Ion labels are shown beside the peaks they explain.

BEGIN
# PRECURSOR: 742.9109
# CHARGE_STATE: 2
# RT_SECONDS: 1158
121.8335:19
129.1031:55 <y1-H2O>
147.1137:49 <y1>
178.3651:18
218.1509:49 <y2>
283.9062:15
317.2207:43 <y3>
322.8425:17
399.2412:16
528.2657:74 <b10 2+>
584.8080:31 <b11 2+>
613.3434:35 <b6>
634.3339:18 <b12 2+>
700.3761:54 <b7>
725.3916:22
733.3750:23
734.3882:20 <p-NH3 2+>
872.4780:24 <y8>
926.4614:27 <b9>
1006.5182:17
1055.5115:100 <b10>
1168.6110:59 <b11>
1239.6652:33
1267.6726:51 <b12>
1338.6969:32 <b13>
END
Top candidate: SRGNVVSPEEIVAK
Probability: 0.99
PTMs: none
Mass error: +5.2 ppm
Bond coverage: 7 of 13
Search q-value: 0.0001
From protein: Leucine--tRNA ligase (leuS, A0A1M6FH36)
Residues the ladder does not order: S1-V6, P8-E9

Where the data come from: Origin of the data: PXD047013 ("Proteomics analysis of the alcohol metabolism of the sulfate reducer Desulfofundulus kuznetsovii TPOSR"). Species: Desulfofundulus sp. TPOSR. Recorded for this sample: strain: TPOSR (DSM 110707); genome: GCF_011393055.1; material: cells; treatment: lactate (20 mM) as electron donor; time: mid-exponential phase. The proteins underwent trypsin digestion. Precursors were fragmented using HCD; instrument: Orbitrap Exploris 480.